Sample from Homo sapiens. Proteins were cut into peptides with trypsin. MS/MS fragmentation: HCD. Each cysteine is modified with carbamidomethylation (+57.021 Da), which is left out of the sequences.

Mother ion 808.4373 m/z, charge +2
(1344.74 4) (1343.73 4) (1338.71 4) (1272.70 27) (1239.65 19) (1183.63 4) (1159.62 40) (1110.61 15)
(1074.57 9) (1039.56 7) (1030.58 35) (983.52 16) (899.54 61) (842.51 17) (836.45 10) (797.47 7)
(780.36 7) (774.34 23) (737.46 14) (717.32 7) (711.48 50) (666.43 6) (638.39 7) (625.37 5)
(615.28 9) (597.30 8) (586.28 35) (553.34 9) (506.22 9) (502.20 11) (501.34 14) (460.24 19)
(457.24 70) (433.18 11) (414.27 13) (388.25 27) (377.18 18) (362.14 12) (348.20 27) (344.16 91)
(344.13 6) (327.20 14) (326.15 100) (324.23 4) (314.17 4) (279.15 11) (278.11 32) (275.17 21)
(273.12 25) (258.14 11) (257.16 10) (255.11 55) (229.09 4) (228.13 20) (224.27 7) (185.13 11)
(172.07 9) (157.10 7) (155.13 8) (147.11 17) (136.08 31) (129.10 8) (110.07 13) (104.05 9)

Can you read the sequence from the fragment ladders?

With m/z 808.4373 and charge 2+, the precursor has a neutral mass of 1614.860 Da.

y-ion series, C-terminus onward, starting at 19.018 (water plus a proton):
y1 147.11: +128.09 = K
y2 275.17: +128.06 = Q
y3 388.25: +113.08 = L/I
y4 501.34: +113.09 = L/I
y6 711.48: +210.14 = a mass that would fit L/I + P
y7 842.51: +131.03 = M
y8 899.54: +57.03 = G
y9 1030.58: +131.04 = M
y10 1159.62: +129.04 = E
y11 1272.70: +113.08 = L/I
y12 1343.73: +71.03 = A
Subtract the last y ion from the whole peptide (MH+): 272.14 = residues not identified by this step

With a proton (1.007) as the starting point, the b ladder from the N-terminus reads:
b2 172.07: +171.06 = a mass that would fit G + N
b3 273.12: +101.05 = T
b4 344.16: +71.04 = A
b5 457.24: +113.08 = L/I
b6 586.28: +129.04 = E
b7 717.32: +131.04 = M
b8 774.34: +57.02 = G

Partial sequence: <171.06>TALEMGM<210.14>LLQK. Read L as L or I.

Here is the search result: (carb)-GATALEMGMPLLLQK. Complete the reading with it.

- (carb)-GA: calculated 171.064, observed 171.06
- PL: calculated 210.137, observed 210.14
The whole peptide comes to 1614.847 Da, against 1614.860 measured.

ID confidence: 90%
Fragment assignments: 104.05 = imm M | 129.10 = y1-H2O | 147.11 = y1 | 172.07 = b2 | 185.13 = internal-AL | 255.11 = b3-H2O | 257.16 = y2-H2O | 258.14 = y2-NH3 | 273.12 = b3 | 275.17 = y2 | 314.17 = internal-ALE | 324.23 = internal-PLL | 326.15 = b4-H2O | 344.16 = b4 | 388.25 = y3 | 457.24 = b5 | 501.34 = y4 | 586.28 = b6 | 711.48 = y6 | 717.32 = b7 | 774.34 = b8 | 842.51 = y7 | 899.54 = y8 | 1030.58 = y9 | 1159.62 = y10 | 1272.70 = y11 | 1343.73 = y12 | 1344.74 = y12 isotope